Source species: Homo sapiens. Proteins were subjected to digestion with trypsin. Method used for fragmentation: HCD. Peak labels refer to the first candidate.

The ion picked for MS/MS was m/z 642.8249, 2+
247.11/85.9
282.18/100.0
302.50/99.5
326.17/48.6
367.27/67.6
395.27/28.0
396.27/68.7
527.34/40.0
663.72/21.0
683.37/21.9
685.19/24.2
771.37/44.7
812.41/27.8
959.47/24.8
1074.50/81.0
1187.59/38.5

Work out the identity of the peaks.
683.37 y6; 812.41 y7; 959.47 y8; 1074.50 y9; 1187.59 y10; 326.17 b3

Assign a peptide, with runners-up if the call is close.
1. PLDFEAGPPWR (0.99)

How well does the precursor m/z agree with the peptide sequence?
The theoretical m/z is 642.8222, which gives an error of +4.2 ppm.